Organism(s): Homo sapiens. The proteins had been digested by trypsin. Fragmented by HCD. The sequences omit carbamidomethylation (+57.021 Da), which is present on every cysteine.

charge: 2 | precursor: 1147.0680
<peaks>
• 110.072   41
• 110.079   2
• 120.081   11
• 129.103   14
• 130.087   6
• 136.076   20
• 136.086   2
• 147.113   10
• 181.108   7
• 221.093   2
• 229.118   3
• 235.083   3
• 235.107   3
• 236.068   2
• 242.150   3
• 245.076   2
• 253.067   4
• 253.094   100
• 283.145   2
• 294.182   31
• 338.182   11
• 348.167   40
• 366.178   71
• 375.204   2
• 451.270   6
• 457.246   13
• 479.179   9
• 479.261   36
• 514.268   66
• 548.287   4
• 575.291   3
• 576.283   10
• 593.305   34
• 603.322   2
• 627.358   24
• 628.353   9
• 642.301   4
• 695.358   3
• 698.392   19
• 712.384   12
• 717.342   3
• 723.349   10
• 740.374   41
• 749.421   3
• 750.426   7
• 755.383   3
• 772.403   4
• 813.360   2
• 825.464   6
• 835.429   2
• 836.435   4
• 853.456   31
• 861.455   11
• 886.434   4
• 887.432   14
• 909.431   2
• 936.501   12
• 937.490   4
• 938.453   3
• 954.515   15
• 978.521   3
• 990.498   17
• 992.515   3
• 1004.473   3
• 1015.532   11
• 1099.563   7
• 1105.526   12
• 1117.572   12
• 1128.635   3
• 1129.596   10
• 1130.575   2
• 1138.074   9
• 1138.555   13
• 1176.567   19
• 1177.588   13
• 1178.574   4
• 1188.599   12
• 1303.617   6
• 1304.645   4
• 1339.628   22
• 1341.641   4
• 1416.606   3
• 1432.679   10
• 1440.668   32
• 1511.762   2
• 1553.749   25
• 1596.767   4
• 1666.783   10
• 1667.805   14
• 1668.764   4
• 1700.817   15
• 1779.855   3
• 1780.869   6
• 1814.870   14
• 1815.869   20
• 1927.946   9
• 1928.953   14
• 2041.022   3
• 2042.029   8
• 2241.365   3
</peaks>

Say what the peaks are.
y1 (147.113); y2 (294.182); y3 (457.246); y4 (514.268); y5 (627.358); y6 (698.392); y7 (861.455); y8 (990.498); y9 (1105.526); y10 (1176.567); y11 (1339.628); y12 (1440.668); y13 (1553.749); y14 (1700.817); y15 (1814.870); y16 (1927.946); y17 (2041.022); b2 (253.094); b3 (366.178); b4 (479.261); b5 (593.305); b6 (740.374); b7 (853.456); b8 (954.515); b9 (1117.572); b10 (1188.599); b11 (1303.617); b12 (1432.679); b14 (1666.783); b15 (1779.855); y1-H2O (129.103); y1-NH3 (130.087); b2-H2O (235.083); b3-H2O (348.167); b5-H2O (575.291); b5-NH3 (576.283); b6-NH3 (723.349); b7-NH3 (836.435); b8-H2O (936.501); b8-NH3 (937.490); b9-H2O (1099.563); a3 (338.182); a4 (451.270); a6 (712.384); a7 (825.464); precursor-H2O++ (1138.074); precursor-NH3++ (1138.555); int GY (221.093); int DI (229.118); int YA (235.107); int AIG (242.150); int DE (245.076); int LNF (375.204); int YADE (479.179); imm. H (110.072); imm. F (120.081); imm. Y (136.076); b15 iso1 (1780.869); y15 iso1 (1815.869); y16 iso1 (1928.953); y17 iso1 (2042.029)

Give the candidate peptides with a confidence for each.
HDILNFLTYADEYAIGYFK
Confidence in the match: 99%

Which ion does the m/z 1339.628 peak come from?
The m/z 1339.628 peak is y11, meaning the last 11 residues (YADEYAIGYFK), charge 1+.